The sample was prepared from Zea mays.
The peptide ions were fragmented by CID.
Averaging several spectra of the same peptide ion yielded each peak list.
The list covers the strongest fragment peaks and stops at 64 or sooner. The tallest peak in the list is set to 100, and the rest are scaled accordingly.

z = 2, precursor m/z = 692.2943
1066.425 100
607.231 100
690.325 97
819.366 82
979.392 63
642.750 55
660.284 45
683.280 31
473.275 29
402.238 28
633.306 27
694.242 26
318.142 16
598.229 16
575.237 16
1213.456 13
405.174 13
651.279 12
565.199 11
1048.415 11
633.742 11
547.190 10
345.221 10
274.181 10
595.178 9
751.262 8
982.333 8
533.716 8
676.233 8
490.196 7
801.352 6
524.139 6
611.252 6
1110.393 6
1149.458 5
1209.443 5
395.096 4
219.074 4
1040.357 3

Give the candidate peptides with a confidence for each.
VAM(ox)SC(cam)EGC(cam)AGAVR
Est. probability: 0.99

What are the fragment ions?
219.074 is int(AM(ox)), 274.181 is y2, 318.142 is b3, 345.221 is y3, 395.096 is int(M(ox)SC(cam)), 402.238 is y4, 405.174 is b4, 473.275 is y5, 490.196 is y9^2+, 524.139 is int(M(ox)SC(cam)E), 533.716 is y10^2+, 547.190 is b5-18, 565.199 is b5, 575.237 is y11-64^2+, 598.229 is y11-18^2+, 607.231 is y11^2+, 633.306 is y6, 633.742 is y12-18^2+, 642.750 is y12^2+, 660.284 is precursor-64^2+, 676.233 is b6-18, 683.280 is precursor-18^2+, 690.325 is y7, 694.242 is b6, 751.262 is b7, 801.352 is y8-18, 819.366 is y8, 979.392 is y9, 982.333 is b9, 1048.415 is y10-18, 1066.425 is y10, 1110.393 is b11, 1149.458 is y11-64, 1209.443 is b12, 1213.456 is y11